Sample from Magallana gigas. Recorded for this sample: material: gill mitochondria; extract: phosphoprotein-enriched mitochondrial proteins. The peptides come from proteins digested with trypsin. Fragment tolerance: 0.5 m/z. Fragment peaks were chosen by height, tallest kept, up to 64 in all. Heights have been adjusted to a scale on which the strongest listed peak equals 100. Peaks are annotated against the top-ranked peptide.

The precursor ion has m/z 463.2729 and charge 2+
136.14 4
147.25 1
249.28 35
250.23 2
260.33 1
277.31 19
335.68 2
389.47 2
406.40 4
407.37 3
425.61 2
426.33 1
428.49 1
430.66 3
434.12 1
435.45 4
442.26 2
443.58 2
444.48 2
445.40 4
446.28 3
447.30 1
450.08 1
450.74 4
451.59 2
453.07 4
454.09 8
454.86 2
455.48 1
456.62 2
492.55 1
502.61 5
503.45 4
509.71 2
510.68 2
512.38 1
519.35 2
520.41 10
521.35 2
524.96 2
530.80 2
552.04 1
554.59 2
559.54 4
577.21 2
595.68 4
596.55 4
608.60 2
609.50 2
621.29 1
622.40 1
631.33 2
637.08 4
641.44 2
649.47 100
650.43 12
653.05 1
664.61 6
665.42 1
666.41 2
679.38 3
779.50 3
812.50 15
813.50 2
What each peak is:
| m/z | ion |
|---|---|
| 407.37 | y3 +FIK |
| 520.41 | y4 +L |
| 649.47 | y5 +E |
| 812.50 | y6 +Y |
| 277.31 | b2 +LY |
| 406.40 | b3 +E |
| 666.41 | b5 +LF |
| 779.50 | b6 +I |
| 249.28 | a2 |
| 136.14 | imm. Y |
| 521.35 | y4 M+1 |
| 650.43 | y5 M+1 |
| 813.50 | y6 M+1 |
Putative peptide: LYELFIK
Reliability: confident, 99%
Chemical formula: C47H72N8O11 | Mass error: -0.9 ppm | Bonds covered: 6 of 6 | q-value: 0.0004 | Measured neutral mass: 924.531 Da